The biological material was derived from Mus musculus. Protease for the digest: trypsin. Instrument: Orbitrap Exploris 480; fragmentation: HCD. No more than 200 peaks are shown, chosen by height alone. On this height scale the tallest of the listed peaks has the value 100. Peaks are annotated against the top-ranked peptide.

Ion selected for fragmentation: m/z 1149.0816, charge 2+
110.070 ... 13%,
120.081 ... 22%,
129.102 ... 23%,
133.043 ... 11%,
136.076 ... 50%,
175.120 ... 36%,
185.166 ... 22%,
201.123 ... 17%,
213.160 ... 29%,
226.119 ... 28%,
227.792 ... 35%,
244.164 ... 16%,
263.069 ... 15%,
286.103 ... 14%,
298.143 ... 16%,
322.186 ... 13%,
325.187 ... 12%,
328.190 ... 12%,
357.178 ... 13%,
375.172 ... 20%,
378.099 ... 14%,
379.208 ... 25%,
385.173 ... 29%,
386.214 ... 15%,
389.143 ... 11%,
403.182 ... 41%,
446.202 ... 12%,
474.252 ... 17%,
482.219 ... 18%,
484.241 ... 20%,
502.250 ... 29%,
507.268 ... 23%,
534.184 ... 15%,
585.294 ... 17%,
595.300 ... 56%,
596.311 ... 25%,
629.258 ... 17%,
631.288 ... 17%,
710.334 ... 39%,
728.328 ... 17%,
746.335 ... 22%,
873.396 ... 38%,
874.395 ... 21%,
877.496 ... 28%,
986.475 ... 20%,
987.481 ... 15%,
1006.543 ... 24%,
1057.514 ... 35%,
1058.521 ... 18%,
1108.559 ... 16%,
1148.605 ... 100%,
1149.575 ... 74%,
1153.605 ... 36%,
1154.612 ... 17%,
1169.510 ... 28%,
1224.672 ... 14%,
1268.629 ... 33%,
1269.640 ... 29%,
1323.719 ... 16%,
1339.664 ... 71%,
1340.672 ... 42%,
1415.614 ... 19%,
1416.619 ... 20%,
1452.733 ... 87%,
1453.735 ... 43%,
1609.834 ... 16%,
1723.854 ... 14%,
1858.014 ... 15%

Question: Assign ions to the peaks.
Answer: y1 at 175.120, y2 at 322.186, y3 at 379.208, y4 at 507.268, y8 at 877.496, y9 at 1006.543, y10 at 1153.605, y11 at 1268.629, y12 at 1339.664, y13 at 1452.733, y16 at 1723.854, b2 at 213.160, b7 at 746.335, b7-H2O at 728.328, a2 at 185.166, LVD internal at 328.190, DM(ox)D internal at 378.099, imm(F) at 120.081, y10+i at 1154.612, y11+i at 1269.640, y12+i at 1340.672, y13+i at 1453.735

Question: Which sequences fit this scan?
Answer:
1. VLVDM(ox)DGVLADFESGLLQGFR - secure, 99%

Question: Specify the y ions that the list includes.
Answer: y1, y2, y3, y4, y8, y9, y10, y11, y12, y13 and y16.

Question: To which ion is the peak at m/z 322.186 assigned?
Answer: mz=322.186; ion=y2; description=the last 2 residues (FR), charge 1+

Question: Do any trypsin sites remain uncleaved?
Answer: None.

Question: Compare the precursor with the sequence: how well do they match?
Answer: The deviation from the calculated m/z of 1149.0777 is +3.4 ppm.